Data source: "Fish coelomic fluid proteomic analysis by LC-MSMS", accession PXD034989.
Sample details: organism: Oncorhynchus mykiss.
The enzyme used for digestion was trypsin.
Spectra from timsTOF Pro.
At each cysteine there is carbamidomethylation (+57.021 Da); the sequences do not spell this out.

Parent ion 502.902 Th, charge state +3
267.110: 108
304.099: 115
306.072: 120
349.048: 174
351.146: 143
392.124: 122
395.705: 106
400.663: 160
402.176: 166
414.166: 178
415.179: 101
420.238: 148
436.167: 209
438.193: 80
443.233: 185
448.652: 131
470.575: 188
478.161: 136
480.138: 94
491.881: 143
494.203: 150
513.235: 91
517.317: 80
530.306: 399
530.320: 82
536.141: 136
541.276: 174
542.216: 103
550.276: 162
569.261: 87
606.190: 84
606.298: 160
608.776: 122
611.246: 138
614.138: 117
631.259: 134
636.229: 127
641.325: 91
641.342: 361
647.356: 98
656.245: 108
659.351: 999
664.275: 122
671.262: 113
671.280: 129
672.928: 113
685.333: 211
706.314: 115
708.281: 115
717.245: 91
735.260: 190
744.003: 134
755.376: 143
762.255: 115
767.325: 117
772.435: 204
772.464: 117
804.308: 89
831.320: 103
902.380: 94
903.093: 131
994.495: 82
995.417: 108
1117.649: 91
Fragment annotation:
530.306	y4
659.351	y5
772.435	y6
478.161	b4
735.260	b6
631.259	b10++
641.342	y5-H2O
550.276	y9-NH3++
671.262	b6-CH4SO
717.245	b6-H2O
831.320	b7-NH3
Top candidate: M(ox)DQSQEIEFHVK [probable]
PTMs: oxidation on M1; Chemical formula: C64H99N17O23S; Matched intensity: 30%; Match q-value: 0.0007; Precursor neutral mass: 1505.684 Da